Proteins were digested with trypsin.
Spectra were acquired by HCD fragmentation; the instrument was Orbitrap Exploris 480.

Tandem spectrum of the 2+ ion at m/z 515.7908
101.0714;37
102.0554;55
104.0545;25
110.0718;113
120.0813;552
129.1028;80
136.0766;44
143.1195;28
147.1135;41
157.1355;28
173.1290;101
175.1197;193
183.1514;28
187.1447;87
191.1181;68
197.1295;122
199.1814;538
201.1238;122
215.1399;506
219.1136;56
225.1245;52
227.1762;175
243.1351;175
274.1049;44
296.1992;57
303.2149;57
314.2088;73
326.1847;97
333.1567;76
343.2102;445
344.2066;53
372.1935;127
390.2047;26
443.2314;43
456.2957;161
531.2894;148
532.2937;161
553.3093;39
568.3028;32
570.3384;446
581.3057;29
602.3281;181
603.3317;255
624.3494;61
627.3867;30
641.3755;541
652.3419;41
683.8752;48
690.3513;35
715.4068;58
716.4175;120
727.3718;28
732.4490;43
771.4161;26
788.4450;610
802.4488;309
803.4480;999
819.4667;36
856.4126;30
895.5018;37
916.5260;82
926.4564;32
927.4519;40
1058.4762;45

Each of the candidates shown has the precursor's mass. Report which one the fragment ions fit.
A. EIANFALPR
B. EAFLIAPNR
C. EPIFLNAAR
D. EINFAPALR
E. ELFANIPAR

It is E, ELFANIPAR.

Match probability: 99%
Peak annotations: 102.0554 = a1, 120.0813 = F immonium, 175.1197 = y1, 191.1181 = int. FA-CO, 215.1399 = a2, 219.1136 = int. FA, 225.1245 = b2-H2O, 243.1351 = b2, 326.1847 = y3-NH3, 333.1567 = int. FAN, 343.2102 = y3, 372.1935 = b3-H2O, 390.2047 = b3, 443.2314 = b4-H2O, 456.2957 = y4, 553.3093 = y5-NH3, 570.3384 = y5, 624.3494 = y6-NH3, 641.3755 = y6, 771.4161 = y7-NH3, 788.4450 = y7
Likely also present: LISLAGGIER, 2+, precursor 514.81. Ions: 227.1762 = b2, 314.2088 = b3, 531.2894 = y5, 602.3281 = y6, 802.4488 = y8